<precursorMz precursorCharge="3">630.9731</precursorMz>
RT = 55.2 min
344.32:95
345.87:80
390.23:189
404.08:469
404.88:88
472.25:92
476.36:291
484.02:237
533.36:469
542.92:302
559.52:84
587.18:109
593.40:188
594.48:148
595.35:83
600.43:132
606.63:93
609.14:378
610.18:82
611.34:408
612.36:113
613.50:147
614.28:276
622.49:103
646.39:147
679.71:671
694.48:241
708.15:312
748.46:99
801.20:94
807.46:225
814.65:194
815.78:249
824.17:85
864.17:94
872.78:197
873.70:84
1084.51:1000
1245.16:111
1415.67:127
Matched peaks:
- 345.87: b7-H2O^2
- 404.08: b8^2
- 476.36: y3
- 533.36: y4
- 542.92: y8^2
- 593.40: b6-H2O
- 611.34: b6
- 612.36: b6+i
- 614.28: b11-H2O^2
- 646.39: y5
- 679.71: b12^2
- 708.15: b13^2
- 748.46: y12^2
- 801.20: b14^2
- 807.46: b8
- 864.17: b15-H2O^2
- 1084.51: y8
- 1415.67: b13
Rank 1: QGPLTNPVC[+57.0215]DYLGWE[+14.0157]K (0.90)
Elemental formula: C85H127N21O26S; Mass error: -0.4 ppm; Explained intensity: 62%; Bonds covered: 7 of 15; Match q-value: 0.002; Order not fixed by the main ion series: Q1-L4, T5-N6, P7-V8, C9-Y11, E15-K16

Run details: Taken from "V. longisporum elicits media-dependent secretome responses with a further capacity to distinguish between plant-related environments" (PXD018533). Species of origin: Verticillium longisporum. Sample details: strain: Vl43; material: culture supernatant (exoproteome); medium: simulated xylem medium; time: 4 days in test medium after 4 days pre-culture. The digest was prepared with trypsin. Instrument: LTQ Orbitrap Velos; fragmentation: CID. Expect fragment mass errors of up to 0.5 m/z.